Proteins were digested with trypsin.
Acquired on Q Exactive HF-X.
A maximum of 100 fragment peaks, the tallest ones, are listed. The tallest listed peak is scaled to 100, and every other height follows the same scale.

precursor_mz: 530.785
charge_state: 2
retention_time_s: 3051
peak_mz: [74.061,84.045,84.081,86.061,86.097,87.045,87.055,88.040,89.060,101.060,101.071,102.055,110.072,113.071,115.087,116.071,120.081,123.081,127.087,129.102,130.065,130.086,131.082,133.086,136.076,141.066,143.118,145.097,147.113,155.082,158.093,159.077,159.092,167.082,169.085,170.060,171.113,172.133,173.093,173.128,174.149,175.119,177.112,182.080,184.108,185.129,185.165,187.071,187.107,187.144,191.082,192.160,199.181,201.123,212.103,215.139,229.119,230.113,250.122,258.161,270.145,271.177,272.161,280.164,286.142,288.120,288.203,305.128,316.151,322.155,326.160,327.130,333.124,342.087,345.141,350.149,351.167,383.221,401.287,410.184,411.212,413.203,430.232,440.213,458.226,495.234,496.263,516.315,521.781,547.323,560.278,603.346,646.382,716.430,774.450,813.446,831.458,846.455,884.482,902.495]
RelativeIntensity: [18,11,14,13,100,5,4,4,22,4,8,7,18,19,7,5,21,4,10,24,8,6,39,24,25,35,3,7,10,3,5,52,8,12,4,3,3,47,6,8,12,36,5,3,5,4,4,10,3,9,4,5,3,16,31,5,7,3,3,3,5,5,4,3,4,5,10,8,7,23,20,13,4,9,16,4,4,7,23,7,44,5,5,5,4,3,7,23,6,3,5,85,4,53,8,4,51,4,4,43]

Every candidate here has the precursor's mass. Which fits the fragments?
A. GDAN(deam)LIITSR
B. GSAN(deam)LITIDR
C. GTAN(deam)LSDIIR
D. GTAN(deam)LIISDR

Option C: GTAN(deam)LSDIIR.

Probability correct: 0.99
Peak annotations: 74.061 -> imm T; 86.097 -> imm L/I; 88.040 -> imm D; 131.082 -> a2; 141.066 -> b2-H2O; 145.097 -> int. TA-CO; 155.082 -> int. TA-H2O; 158.093 -> y1-NH3; 159.077 -> b2; 173.093 -> int. TA; 173.128 -> int. LS-CO; 175.119 -> y1; 187.071 -> int. AN(deam); 201.123 -> int. LS; 212.103 -> b3-H2O; 229.119 -> int. N(deam)L; 230.113 -> b3; 271.177 -> y2-NH3; 288.120 -> int. TAN(deam); 288.203 -> y2; 316.151 -> int. N(deam)LS; 327.130 -> b4-H2O; 345.141 -> b4; 401.287 -> y3; 430.232 -> a5; 440.213 -> b5-H2O; 458.226 -> b5; 516.315 -> y4; 521.781 -> parent-H2O^2; 603.346 -> y5; 716.430 -> y6; 813.446 -> y7-H2O; 831.458 -> y7; 884.482 -> y8-H2O; 902.495 -> y8